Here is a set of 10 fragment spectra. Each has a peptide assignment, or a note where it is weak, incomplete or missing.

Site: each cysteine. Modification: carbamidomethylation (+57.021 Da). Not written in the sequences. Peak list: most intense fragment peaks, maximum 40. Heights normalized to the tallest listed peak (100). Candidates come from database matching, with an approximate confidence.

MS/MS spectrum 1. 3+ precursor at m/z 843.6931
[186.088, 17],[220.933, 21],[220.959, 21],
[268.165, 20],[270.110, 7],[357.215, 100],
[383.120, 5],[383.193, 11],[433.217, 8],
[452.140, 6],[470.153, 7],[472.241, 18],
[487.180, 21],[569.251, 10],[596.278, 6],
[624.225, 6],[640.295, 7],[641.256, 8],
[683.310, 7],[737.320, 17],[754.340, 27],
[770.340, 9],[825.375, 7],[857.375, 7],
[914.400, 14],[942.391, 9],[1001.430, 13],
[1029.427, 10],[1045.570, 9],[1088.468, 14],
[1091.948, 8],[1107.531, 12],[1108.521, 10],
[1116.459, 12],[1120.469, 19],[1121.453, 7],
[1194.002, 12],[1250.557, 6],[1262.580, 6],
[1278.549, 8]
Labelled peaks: y5+ (433.217); y6+ (596.278); y7+ (683.310); y8+ (770.340); y9+ (857.375); y10+ (914.400); y11+ (1001.430); y12+ (1088.468); y25++ (1091.948); y26++ (1120.469); y27++ (1194.002); a16+ (1250.557); b16+ (1278.549)
Best match: AAFGGSGGRGSSS(+27.99)GGGYSSGSSSYGSGGR (5%) or AAFGGSGGRGS(+27.99)SSGGGYSSGSSSYGSGGR (5%) or AAFGGSGGRGSS(+27.99)SGGGYSSGSSSYGSGGR (5%) or AAFGGS(+27.99)GGRGSSSGGGYSSGSSSYGSGGR (5%)
Localization is not certain.

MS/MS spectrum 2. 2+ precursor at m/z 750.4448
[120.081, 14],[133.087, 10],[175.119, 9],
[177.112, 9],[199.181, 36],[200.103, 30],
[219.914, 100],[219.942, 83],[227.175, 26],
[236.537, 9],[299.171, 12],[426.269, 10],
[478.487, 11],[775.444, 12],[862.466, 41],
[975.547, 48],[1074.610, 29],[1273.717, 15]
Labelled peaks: y1+ (175.119); a2+ (199.181); internal-AQ (200.103); b2+ (227.175); internal-AQV (299.171); b4+ (426.269); y7+ (775.444); y8+ (862.466); y9+ (975.547); y10+ (1074.610); y12+ (1273.717)
Best match: LIAQVISS(+27.99)LTASLR (10%) or LIAQVISSLTAS(+27.99)LR (10%) or LIAQVISSLT(+27.99)ASLR (10%)
Localization is not certain.

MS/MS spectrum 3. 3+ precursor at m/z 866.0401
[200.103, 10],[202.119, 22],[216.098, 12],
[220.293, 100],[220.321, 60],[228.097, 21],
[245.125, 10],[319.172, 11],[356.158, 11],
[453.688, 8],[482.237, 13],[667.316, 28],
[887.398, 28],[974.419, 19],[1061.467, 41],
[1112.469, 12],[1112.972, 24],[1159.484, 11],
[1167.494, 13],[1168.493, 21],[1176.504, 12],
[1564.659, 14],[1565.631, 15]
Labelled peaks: internal-SQ (216.098); y2-NH3+ (245.125); y3+ (319.172); b3-NH3+ (356.158); y4+ (482.237); y6+ (667.316); y8+ (887.398); y10+ (1061.467); y22++ (1112.469); y22++ M+1 (1112.972); b11-NH3+ (1159.484); b11+ (1176.504); y16+ (1564.659)
Best match: SRQ(+0.98)SSYGQHGSGSSQSSGYGQYGSR (60%) or SRQSSYGQ(+0.98)HGSGSSQSSGYGQYGSR (20%)

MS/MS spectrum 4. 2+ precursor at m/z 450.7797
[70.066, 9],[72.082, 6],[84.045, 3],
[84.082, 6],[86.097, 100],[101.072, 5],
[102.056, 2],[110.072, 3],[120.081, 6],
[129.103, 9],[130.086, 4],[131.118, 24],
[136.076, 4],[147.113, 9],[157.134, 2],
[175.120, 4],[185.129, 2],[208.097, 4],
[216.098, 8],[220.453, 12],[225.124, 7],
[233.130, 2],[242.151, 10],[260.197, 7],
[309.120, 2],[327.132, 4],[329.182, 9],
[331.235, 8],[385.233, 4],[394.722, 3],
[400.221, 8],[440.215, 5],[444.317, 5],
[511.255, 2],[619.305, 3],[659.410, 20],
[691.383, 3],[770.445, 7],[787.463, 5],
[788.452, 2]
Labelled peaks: imm(Q-NH3) (84.045); imm(K-NH3) (84.082); imm(L/I) (86.097); imm(Q) (101.072); y1-H2O+ (129.103); y1-NH3+ (130.086); y1+ (147.113); internal-LA-CO (157.134); internal-LA (185.129); internal-QS (216.098); b2-NH3+ (225.124); b2+ (242.151); y2+ (260.197); b3+ (329.182); y3+ (331.235); y7-H2O++ (385.233); internal-SQLA (400.221); b4-NH3+ (440.215); y4+ (444.317); y6+ (659.410); y7-NH3+ (770.445); y7+ (787.463)
Best match: LQSQLALK (99%)
Calculated mass: 899.5440 Da
Precursor error: +0.9 ppm
Explained intensity: 72%
Termini: one end was not made by the enzyme

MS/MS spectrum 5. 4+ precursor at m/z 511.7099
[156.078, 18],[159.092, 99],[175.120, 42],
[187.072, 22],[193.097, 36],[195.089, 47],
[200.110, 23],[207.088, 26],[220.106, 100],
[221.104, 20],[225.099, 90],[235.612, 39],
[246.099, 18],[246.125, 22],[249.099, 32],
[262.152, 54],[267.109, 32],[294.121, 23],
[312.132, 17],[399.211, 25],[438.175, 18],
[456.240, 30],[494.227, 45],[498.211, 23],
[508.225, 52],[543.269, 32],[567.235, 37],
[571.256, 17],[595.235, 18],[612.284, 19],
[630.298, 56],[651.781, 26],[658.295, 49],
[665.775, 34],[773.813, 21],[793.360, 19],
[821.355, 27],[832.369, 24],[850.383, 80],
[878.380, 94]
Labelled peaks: imm(W) (159.092); y1+ (175.120); internal-EG (187.072); internal-HG (195.089); y3++ (200.110); b2-H2O+ (207.088); y4-NH3++ (220.106); b2+ (225.099); internal-EH-H2O (249.099); y2+ (262.152); internal-EH (267.109); b3-H2O+ (294.121); b3+ (312.132); y3+ (399.211); y9++ (494.227); b4+ (498.211); y5+ (543.269); y6-H2O+ (612.284); y6+ (630.298); y12++ (651.781); y14++ (773.813); y7+ (793.360); y8-H2O+ (832.369); y8+ (850.383)
Best match: HSSWS(+27.99)EGEEHGYSSGHSR (35%) or HSSWSEGEEHGYS(+27.99)SGHSR (25%) or HSSWSEGEEHGYSS(+27.99)GHSR (15%)
Localization is not certain.

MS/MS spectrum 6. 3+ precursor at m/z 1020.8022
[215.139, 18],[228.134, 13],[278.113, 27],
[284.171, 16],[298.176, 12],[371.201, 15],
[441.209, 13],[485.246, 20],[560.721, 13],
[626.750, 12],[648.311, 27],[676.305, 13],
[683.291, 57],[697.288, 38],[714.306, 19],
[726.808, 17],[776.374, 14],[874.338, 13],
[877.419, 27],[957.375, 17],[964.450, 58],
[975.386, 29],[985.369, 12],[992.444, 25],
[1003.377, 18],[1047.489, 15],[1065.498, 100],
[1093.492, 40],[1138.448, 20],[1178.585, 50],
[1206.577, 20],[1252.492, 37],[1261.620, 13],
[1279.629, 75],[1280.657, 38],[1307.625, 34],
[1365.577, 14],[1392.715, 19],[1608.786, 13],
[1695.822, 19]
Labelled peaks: no assignments
Best match: none found

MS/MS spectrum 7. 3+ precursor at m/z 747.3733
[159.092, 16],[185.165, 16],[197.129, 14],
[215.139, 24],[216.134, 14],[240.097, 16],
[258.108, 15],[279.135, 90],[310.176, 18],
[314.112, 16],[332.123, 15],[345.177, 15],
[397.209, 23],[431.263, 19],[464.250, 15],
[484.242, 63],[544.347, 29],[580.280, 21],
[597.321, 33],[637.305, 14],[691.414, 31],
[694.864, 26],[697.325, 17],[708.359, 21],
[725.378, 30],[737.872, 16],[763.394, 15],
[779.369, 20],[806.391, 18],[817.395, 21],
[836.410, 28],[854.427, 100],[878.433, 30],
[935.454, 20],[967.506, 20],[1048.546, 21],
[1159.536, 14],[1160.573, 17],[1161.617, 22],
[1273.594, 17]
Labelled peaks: internal-LT-H2O (197.129); internal-LT (215.139); b2+ (216.134); internal-EQ-H2O (240.097); internal-EQ (258.108); y2+ (310.176); b3+ (345.177); y3+ (397.209); y4+ (484.242); b10++ (580.280); y5+ (597.321); b11++ (637.305); y6-NH3+ (708.359); y6+ (725.378); b7+ (817.395); y7-H2O+ (836.410); y7+ (854.427); y8+ (967.506); b10+ (1159.536); b11+ (1273.594)
Best match: SKELTT(+27.99)EIDNNIEQISSYK (45%) or SKELT(+27.99)TEIDNNIEQISSYK (40%)
Localization is not certain.

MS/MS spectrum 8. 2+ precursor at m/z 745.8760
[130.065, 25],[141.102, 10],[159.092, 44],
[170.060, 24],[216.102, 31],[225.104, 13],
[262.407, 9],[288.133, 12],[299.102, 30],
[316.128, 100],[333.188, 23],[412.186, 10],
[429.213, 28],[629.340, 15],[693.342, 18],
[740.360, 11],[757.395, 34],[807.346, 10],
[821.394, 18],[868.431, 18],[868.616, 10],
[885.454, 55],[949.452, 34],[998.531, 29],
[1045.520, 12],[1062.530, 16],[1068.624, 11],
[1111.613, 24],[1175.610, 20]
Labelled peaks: imm(W) (159.092); a2+ (288.133); b2+ (316.128); y3+ (333.188); b3+ (429.213); y6-CH4SO+ (629.340); y6+ (693.342); y7-CH4SO+ (757.395); y7+ (821.394); y8-CH4SO+ (885.454); y8+ (949.452); y9-CH4SO+ (998.531); y9-NH3+ (1045.520); y9+ (1062.530); y10-CH4SO+ (1111.613); y10+ (1175.610)
Best match: WELLQQM(+15.99)NVGTR (99%)
Calculated mass: 1489.7347 Da
Precursor error: +1.8 ppm
Explained intensity: 69%

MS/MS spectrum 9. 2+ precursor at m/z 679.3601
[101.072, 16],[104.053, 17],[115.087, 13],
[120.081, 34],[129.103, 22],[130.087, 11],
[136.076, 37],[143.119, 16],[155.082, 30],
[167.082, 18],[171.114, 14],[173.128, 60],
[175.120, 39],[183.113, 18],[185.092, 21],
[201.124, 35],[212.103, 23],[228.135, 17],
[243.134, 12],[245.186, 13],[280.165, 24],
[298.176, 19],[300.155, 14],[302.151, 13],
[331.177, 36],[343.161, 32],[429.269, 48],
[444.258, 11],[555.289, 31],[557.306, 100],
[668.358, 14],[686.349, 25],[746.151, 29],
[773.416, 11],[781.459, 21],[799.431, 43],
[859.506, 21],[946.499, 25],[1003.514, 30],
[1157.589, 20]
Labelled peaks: imm(F) (120.081); internal-IG-CO (143.119); internal-GP (155.082); internal-IG (171.114); a2+ (173.128); y1+ (175.120); b2-H2O+ (183.113); b2+ (201.124); internal-GPG (212.103); internal-LE (243.134); internal-PGF (302.151); y5+ (557.306); y6+ (686.349); y7+ (799.431); y8+ (946.499); y9+ (1003.514); y11+ (1157.589)
Best match: SIGPGFLEPGLDR (99%)
Calculated mass: 1356.7038 Da
Precursor error: +1.4 ppm
Explained intensity: 52%
Termini: one end was not made by the enzyme

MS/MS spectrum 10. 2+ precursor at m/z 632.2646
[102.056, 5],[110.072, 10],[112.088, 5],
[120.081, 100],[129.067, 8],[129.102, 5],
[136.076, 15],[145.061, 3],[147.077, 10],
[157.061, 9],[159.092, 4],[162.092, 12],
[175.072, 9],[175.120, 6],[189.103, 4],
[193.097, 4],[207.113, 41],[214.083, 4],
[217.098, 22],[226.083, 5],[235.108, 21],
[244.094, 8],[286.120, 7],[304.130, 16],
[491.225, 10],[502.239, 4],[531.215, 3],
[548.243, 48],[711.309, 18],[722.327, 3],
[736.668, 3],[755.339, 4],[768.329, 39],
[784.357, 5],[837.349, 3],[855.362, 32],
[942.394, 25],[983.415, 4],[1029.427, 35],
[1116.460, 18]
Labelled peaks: imm(R-NH3) (112.088); imm(F) (120.081); imm(Y) (136.076); internal-SG (145.061); internal-SS-CO (147.077); internal-SS-H2O (157.061); internal-SS (175.072); y1+ (175.120); a2+ (207.113); b2-H2O+ (217.098); b2+ (235.108); b3-H2O+ (304.130); y5+ (491.225); y6-NH3+ (531.215); y6+ (548.243); y7+ (711.309); y8+ (768.329); y9-H2O+ (837.349); y9+ (855.362); y10+ (942.394); y11+ (1029.427); y12+ (1116.460)
Best match: FSSSSGYGGGSS(+27.99)R (45%) or FSSSSGYGGGS(+27.99)SR (45%)
Localization is not certain.

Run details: The specimen is from Toxoplasma gondii RH. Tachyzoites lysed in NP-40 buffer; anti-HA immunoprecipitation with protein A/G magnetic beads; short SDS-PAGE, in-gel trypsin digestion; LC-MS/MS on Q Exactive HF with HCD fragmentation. The sample: strain: RH TIR1; material: tachyzoites grown in human foreskin fibroblasts; genotype: parental (RHTIR1); treatment: no auxin (IAA); time: 48 h post-infection; extract: anti-HA immunoprecipitate. Proteins were subjected to digestion with trypsin. Spectra from Q Exactive HF, fragmentation method HCD.